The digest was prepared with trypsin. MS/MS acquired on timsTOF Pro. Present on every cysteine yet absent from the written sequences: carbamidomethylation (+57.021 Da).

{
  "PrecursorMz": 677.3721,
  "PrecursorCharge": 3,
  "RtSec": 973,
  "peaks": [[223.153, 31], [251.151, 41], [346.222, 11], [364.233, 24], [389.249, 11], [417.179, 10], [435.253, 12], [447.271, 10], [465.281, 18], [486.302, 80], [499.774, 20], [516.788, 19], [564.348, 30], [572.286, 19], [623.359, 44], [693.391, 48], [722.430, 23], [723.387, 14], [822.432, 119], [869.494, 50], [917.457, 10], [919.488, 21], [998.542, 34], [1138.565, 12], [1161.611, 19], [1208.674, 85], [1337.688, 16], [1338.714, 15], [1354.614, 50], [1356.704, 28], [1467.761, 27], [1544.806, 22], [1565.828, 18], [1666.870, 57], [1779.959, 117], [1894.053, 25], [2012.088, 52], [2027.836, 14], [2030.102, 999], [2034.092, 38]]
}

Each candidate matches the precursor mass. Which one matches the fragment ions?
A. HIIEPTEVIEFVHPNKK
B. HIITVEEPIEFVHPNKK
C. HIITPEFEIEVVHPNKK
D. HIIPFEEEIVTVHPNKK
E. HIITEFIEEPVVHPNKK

It is B, HIITVEEPIEFVHPNKK.

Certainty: 99%
Assigned peaks:
  223.15 a(2)
  251.15 b(2)
  346.22 b(3)-H2O
  364.23 b(3)
  389.25 y(3)
  435.25 y(7)^2
  447.27 b(4)-H2O
  465.28 b(4)
  486.30 y(4)
  499.77 y(8)^2
  516.79 b(9)^2
  564.35 b(5)
  623.36 y(5)
  693.39 b(6)
  722.43 y(6)
  822.43 b(7)
  869.49 y(7)
  919.49 b(8)
  998.54 y(8)
  1161.61 b(10)
  1208.67 y(10)
  1544.81 b(13)
  1565.83 y(13)
  1666.87 y(14)
  1779.96 y(15)
  2030.10 parent